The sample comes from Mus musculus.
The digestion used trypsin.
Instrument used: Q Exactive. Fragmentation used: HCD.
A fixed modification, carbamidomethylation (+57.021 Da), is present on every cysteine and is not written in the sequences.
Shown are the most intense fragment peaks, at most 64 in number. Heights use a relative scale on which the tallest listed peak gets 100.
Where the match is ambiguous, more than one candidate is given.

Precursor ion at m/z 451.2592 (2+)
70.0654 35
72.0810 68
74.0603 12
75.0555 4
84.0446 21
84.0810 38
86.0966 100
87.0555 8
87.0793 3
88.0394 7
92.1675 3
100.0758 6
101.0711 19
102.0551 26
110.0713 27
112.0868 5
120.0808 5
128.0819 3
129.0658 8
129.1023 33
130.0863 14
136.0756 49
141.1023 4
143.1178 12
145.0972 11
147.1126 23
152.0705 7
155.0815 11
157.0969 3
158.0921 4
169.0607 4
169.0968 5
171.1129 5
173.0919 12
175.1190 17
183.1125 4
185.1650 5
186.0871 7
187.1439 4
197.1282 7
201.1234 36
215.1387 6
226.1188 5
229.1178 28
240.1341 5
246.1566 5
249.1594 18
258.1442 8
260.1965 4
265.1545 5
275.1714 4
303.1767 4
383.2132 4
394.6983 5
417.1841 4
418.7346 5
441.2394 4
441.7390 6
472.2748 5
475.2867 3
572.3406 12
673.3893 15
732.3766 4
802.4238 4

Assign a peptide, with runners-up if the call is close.
VETPSLQK
Probability: 90%
Runners-up: none found

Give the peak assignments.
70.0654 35 P immonium
72.0810 68 V immonium
74.0603 12 T immonium
75.0555 4 none
84.0446 21 E-H2O immonium
84.0810 38 K-NH3 immonium
86.0966 100 L/I immonium
87.0555 8 none
87.0793 3 none
88.0394 7 none
92.1675 3 none
100.0758 6 none
101.0711 19 Q immonium
102.0551 26 E immonium
110.0713 27 none
112.0868 5 none
120.0808 5 none
128.0819 3 none
129.0658 8 none
129.1023 33 y1-H2O+
130.0863 14 y1-NH3+
136.0756 49 none
141.1023 4 none
143.1178 12 none
145.0972 11 none
147.1126 23 y1+
152.0705 7 none
155.0815 11 none
157.0969 3 none
158.0921 4 none
169.0607 4 none
169.0968 5 none
171.1129 5 none
173.0919 12 none
175.1190 17 none
183.1125 4 none
185.1650 5 none
186.0871 7 none
187.1439 4 none
197.1282 7 none
201.1234 36 a2+
215.1387 6 none
226.1188 5 none
229.1178 28 b2+
240.1341 5 none
246.1566 5 none
249.1594 18 none
258.1442 8 y2-NH3+
260.1965 4 none
265.1545 5 none
275.1714 4 y2+
303.1767 4 none
383.2132 4 none
394.6983 5 none
417.1841 4 none
418.7346 5 none
441.2394 4 none
441.7390 6 none
472.2748 5 none
475.2867 3 y4+
572.3406 12 y5+
673.3893 15 y6+
732.3766 4 none
802.4238 4 y7+

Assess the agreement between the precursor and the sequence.
Computed m/z 451.2531, giving +13.5 ppm error.